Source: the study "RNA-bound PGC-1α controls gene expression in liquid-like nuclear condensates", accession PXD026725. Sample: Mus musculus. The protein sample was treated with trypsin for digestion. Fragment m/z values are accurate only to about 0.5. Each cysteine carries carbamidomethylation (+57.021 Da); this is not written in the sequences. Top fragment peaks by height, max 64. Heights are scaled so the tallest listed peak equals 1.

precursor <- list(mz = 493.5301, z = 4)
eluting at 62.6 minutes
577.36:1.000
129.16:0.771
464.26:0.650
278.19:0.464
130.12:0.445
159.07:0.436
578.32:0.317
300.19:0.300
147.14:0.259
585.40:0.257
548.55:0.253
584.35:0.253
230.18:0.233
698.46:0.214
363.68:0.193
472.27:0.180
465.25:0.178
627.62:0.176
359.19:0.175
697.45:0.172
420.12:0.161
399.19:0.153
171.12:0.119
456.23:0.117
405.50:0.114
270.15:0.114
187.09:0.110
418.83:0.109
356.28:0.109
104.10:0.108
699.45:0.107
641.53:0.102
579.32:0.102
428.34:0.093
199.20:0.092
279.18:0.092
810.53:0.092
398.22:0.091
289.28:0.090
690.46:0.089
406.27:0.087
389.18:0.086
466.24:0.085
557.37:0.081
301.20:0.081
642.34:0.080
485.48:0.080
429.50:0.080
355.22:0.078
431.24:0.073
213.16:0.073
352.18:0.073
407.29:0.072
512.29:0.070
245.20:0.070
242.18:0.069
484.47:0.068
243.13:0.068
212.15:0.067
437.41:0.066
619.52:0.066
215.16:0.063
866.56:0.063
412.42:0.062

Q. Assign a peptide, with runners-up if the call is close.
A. TKEILLKGPDWILGEMK
Assignment confidence: 0.99
Other possibilities: none

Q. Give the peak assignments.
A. 104.10 -> M immonium; 129.16 -> y1-H2O; 147.14 -> y1; 159.07 -> W immonium; 212.15 -> b2-H2O; 213.16 -> b2-NH3; 230.18 -> b2; 278.19 -> y2; 359.19 -> b3; 389.18 -> y3-H2O; 464.26 -> y4; 465.25 -> y4 13C; 472.27 -> b4; 548.55 -> b10(2+); 557.37 -> a5; 577.36 -> y5; 578.32 -> y5 13C; 585.40 -> b5; 641.53 -> b11(2+); 690.46 -> y6; 698.46 -> b6; 699.45 -> b6 13C; 866.56 -> b8-NH3

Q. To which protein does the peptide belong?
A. NADH dehydrogenase [ubiquinone] flavoprotein 1, mitochondrial (Ndufv1, Q91YT0), residues 65 to 81.

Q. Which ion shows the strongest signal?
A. That's y5 at m/z 577.36, in other words the last 5 residues (LGEMK), charge 1+.

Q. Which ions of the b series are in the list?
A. b2, b3, b4, b5, b6, b10 and b11.

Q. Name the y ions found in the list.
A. y1, y2, y4, y5 and y6.